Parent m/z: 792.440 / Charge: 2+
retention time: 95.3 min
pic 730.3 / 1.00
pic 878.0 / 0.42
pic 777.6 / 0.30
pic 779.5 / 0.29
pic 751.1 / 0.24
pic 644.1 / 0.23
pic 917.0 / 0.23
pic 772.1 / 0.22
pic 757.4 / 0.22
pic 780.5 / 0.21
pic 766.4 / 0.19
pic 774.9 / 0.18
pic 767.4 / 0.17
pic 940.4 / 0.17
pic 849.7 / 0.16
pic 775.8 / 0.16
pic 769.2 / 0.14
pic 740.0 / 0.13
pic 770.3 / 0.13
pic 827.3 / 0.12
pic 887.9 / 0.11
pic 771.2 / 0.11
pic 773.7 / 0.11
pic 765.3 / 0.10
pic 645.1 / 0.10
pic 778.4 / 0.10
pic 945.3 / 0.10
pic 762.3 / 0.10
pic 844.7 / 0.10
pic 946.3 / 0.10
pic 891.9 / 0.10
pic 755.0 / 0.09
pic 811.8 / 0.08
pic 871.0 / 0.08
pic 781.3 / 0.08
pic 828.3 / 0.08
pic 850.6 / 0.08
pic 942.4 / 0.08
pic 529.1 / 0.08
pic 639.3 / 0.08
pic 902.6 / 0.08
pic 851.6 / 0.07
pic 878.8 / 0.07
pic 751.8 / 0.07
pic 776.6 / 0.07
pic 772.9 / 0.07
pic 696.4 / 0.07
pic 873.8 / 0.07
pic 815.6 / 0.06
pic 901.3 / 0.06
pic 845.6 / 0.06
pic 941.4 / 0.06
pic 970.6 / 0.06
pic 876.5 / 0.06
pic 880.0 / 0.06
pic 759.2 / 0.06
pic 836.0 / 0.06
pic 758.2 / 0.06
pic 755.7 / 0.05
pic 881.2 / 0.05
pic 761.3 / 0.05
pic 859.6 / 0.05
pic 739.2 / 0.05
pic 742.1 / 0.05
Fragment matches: -
Proposed sequence: not identified

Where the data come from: Sample details: material: liver. Proteolytic enzyme: trypsin. Frag. method: CID. The fragment scans are low resolution (about ±0.5 m/z).